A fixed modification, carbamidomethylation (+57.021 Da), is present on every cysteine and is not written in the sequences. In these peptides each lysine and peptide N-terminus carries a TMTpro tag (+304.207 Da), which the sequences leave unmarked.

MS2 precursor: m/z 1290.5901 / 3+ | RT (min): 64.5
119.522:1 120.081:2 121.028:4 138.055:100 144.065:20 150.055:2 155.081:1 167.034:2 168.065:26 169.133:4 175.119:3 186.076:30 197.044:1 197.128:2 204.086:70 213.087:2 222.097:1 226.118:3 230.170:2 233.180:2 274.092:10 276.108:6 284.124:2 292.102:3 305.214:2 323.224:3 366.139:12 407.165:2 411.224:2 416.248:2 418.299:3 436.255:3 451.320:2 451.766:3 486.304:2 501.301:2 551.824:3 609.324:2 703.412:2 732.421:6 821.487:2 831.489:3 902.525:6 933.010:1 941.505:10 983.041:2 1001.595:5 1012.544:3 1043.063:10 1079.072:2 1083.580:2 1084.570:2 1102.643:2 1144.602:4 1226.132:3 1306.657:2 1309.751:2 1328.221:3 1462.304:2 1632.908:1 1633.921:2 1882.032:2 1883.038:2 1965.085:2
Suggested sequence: MIENGSLSFLPTLR, glycosylated (about 1988 Da of glycan, composition uncertain)
Match confidence: 90%
Observed mass: 3868.748 Da
Ion assignments: [(175.119, "y1"), (486.304, "y4"), (436.255, "b1"), (138.055, "HexNAc fragment oxonium"), (144.065, "HexNAc fragment oxonium"), (168.065, "HexNAc-2H2O oxonium"), (186.076, "HexNAc-H2O oxonium"), (204.086, "HexNAc oxonium"), (366.139, "HexHexNAc oxonium"), (1043.063, "Y1^2"), (1144.602, "Y2^2"), (1306.657, "Y4^2"), (1882.032, "Y0"), (120.081, "imm F"), (305.214, "tag ion"), (1883.038, "Y0 13C")]

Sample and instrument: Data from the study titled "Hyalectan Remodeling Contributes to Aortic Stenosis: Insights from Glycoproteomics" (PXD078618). Source organism: Homo sapiens. Guanidine HCl extracts of valve leaflets; reduction, alkylation, trypsin/LysC digestion, C18 cleanup, TMTpro 16plex labelling, HILIC-Z glycopeptide enrichment into 16 fractions; nanoLC C18 on Orbitrap Ascend with HCD-alt-EThcD. Conditions of this sample: material: aortic valve leaflet; extract: guanidine HCl extract, glycopeptide enriched (HILIC-Z); multiplexed groups: control valve, noncalcified and calcified regions of diseased valve, pooled reference. The digestion used trypsin. The spectra come from Orbitrap Ascend, and fragmentation was by HCD.